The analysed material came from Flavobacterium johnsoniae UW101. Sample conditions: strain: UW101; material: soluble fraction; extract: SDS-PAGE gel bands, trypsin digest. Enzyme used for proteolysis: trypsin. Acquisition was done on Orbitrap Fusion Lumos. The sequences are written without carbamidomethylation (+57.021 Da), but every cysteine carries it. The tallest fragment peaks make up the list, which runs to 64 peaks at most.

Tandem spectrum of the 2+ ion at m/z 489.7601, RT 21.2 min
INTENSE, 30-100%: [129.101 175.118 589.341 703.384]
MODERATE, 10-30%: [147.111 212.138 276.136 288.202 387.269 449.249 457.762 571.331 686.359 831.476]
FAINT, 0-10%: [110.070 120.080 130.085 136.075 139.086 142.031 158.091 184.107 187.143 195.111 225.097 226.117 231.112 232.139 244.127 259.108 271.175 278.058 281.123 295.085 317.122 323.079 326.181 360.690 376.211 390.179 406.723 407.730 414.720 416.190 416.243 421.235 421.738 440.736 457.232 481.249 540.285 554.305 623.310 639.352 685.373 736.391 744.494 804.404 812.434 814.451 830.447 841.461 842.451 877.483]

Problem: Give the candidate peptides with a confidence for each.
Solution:
  M[Oxidation]KNW[Oxidation]VIR (confidence 90%)

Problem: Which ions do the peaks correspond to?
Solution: 175.118 [y1], 288.202 [y2], 387.269 [y3], 589.341 [y4], 703.384 [y5], 831.476 [y6], 416.243 [y6++], 276.136 [b2], 390.179 [b3], 804.404 [b6], 158.091 [y1-NH3], 271.175 [y2-NH3], 571.331 [y4-H2O], 686.359 [y5-NH3], 814.451 [y6-NH3], 407.730 [y6-NH3++], 212.138 [b2-CH4SO], 259.108 [b2-NH3], 326.181 [b3-CH4SO], 457.762 [prec-CH4SO++], 481.249 [prec-NH3++], 317.122 [int. NW[Oxidation]], 416.190 [int. NW[Oxidation]V]

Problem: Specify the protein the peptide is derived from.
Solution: GCN5-related N-acetyltransferase (Fjoh_5056, A5F9R4), residues 1 to 7.

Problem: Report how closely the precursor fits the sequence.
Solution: Calculated m/z: 489.7631; error: -6.2 ppm.

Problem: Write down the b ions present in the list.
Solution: b2, b3 and b6.